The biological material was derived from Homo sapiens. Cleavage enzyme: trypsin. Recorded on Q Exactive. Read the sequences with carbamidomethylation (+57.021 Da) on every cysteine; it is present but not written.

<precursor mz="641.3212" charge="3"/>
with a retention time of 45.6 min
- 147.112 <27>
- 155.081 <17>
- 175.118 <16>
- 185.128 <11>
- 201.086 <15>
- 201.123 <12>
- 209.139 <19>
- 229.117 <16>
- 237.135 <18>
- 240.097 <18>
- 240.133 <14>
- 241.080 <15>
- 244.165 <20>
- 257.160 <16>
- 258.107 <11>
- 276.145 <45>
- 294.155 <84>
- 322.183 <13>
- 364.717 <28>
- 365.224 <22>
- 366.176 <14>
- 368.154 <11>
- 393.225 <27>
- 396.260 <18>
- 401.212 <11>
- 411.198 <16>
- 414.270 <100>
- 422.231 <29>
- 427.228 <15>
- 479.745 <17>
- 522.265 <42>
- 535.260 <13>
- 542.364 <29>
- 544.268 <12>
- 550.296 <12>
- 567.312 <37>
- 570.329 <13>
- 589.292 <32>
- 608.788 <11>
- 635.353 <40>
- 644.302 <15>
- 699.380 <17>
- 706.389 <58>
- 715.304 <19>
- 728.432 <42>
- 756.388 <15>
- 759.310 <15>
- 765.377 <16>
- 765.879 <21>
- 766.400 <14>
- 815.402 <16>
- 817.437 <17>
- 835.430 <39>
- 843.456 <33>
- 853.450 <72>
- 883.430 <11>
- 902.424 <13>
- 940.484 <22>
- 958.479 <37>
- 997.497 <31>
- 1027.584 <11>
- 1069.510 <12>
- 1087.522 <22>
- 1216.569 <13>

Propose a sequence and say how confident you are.
  GVHVELAEEDDGEKPGLK | 0.99

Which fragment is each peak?
147.112 → y1 +K
414.270 → y4 +PGL
542.364 → y5 +K
728.432 → y7 +GE
364.717 → y7++
843.456 → y8 +D
422.231 → y8++
958.479 → y9 +D
479.745 → y9++
1087.522 → y10 +E
544.268 → y10++
1216.569 → y11 +E
608.788 → y11++
644.302 → y12++ +A
765.377 → y14++ +EL
883.430 → y16++ +HV
589.292 → y16+++
294.155 → b3 +GVH
393.225 → b4 +V
522.265 → b5 +E
635.353 → b6 +L
706.389 → b7 +A
835.430 → b8 +E
396.260 → y4-H2O
940.484 → y9-H2O
1069.510 → y10-H2O
535.260 → y10-H2O++
276.145 → b3-H2O
155.081 → int(PG)
185.128 → int(LA)
201.086 → int(AE)
201.123 → int(VE-CO)
209.139 → int(VH-CO)
229.117 → int(VE)
237.135 → int(VH)
366.176 → int(HVE)
765.879 → y14++ isotope